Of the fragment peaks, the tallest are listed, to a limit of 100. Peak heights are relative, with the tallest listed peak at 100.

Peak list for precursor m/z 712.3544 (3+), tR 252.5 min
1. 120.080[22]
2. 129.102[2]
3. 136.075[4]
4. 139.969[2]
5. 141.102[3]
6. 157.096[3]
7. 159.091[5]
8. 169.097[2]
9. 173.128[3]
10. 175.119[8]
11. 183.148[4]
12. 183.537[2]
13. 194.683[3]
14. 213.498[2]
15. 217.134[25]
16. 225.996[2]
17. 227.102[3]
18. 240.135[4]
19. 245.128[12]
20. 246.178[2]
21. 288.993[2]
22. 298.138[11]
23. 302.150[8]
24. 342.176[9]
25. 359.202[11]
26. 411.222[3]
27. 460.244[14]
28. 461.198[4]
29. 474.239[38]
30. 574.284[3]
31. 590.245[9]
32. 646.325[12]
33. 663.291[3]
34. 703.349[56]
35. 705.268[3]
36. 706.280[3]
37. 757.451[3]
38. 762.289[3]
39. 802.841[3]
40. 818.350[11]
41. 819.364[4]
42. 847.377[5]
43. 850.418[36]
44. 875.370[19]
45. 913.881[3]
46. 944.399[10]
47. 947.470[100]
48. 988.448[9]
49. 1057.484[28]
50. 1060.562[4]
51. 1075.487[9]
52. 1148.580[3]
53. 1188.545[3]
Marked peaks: 120.080 F immonium, 136.075 Y immonium, 141.102 PA-CO internal, 159.091 W immonium, 169.097 PA internal, 175.119 y1, 183.148 a2, 245.128 y2-NH3, 298.138 PAE internal, 302.150 PFG internal, 342.176 y3-NH3, 359.202 y3, 411.222 b4, 460.244 y4, 461.198 PAEY internal, 474.239 y8 2+, 574.284 b5, 590.245 PAEYE internal, 646.325 y5, 703.349 y6, 705.268 PAEYED internal, 818.350 b7, 847.377 a8, 850.418 y7, 875.370 b8, 947.470 y8, 988.448 b9, 1057.484 b10-H2O, 1060.562 y9, 1075.487 b10
Sequence: LPAEYEDGLSLPFGWTPSR, probability 99%
Mods: none | Chemical formula: C99H143N23O30 | Matched intensity: 83% | Cleavages seen: 13 of 18 | From protein: Eosinophil peroxidase (EPX, P11678) | Organism: Homo sapiens | Neutral mass: 2134.041 Da | Stretches of unproven order: L1-E4, E6-D7, P17-S18

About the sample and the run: Derived from Homo sapiens. Fragmentation was done with HCD.